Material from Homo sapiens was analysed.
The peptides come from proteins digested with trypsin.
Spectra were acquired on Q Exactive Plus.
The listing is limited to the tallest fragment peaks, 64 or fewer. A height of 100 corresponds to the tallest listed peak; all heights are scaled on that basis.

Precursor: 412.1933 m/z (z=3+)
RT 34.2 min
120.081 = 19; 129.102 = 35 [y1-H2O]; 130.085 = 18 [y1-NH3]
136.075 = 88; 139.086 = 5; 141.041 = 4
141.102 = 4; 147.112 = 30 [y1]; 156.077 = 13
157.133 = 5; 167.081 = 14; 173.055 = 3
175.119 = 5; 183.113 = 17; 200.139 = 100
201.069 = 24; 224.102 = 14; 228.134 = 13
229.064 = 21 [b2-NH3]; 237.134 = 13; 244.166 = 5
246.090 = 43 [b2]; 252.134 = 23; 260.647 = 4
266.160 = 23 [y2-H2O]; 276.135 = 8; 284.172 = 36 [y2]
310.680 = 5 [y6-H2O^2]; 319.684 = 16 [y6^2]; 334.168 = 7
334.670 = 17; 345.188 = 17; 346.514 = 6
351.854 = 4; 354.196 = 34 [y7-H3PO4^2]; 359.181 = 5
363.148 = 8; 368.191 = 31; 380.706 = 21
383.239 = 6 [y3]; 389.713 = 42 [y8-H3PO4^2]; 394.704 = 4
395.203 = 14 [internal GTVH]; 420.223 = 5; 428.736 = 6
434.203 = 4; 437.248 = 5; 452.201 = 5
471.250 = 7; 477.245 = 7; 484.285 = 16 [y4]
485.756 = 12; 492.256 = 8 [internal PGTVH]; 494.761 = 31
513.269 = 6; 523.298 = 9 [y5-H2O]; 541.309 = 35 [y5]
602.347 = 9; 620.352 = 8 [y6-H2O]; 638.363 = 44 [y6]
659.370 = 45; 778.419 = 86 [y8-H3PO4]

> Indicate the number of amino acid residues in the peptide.
Its length is 11 residues.

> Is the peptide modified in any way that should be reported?
Yes. Modification entry: phosphorylation on S5.

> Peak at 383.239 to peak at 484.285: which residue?
Subtraction gives 101.046, which matches the residue mass of threonine (T) (101.048).

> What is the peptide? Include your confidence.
{"MNIAS(+79.97)PGTVHK": "99%"}